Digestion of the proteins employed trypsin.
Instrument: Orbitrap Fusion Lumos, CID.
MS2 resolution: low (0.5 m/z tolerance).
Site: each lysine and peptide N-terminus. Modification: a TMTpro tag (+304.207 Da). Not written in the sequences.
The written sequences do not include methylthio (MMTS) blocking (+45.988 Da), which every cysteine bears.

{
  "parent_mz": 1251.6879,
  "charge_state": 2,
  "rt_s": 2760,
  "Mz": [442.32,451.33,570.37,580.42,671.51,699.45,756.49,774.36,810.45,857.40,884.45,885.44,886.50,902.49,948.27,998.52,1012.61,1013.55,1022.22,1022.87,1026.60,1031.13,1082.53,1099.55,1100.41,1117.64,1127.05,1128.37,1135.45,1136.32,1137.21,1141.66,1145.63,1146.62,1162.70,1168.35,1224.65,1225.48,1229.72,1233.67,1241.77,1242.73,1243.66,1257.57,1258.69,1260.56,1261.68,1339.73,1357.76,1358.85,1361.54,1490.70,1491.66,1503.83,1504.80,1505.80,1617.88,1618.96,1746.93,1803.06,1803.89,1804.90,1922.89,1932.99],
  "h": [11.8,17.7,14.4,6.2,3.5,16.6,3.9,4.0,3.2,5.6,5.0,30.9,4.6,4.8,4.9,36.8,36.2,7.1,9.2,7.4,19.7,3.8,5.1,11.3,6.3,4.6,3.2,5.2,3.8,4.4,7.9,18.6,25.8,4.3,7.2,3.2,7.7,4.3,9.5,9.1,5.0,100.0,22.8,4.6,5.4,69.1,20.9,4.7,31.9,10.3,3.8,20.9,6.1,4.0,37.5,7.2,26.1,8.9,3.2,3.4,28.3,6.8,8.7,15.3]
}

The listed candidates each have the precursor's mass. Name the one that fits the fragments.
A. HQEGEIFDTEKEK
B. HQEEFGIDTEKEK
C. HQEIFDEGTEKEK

Pick A, HQEGEIFDTEKEK. A count of matched b and y ions gives 25 for A, 19 for B and 17 for C.

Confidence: very high, 99%
Assignments: 1260.56 (b8); 1504.80 (y7); 998.52 (b6); 1012.61 (y3); 1357.76 (y6); 885.44 (b5); 1803.89 (y10); 1617.88 (y8); 1145.63 (b7); 1261.68 (b8 M+1); 1490.70 (b10); 1026.60 (b12++); 1141.66 (y4); 451.33 (y1); 699.45 (b3); 1932.99 (y11); 570.37 (b2); 442.32 (b1); 1358.85 (y6 M+1); 1022.22 (y12-H2O++); 1618.96 (y8 M+1); 1922.89 (b11); 1224.65 (y5-H2O); 1505.80 (y7 M+1); 1013.55 (y3 M+1); 1804.90 (y10 M+1); 580.42 (y2); 1491.66 (b10 M+1); 857.40 (a5); 902.49 (y10++); 1339.73 (y6-H2O); 886.50 (b5 M+1); 1117.64 (a7); 1146.62 (b7 M+1); 1225.48 (y5-H2O M+1); 756.49 (b4); 1361.54 (b9); 1031.13 (y12++); 1746.93 (y9)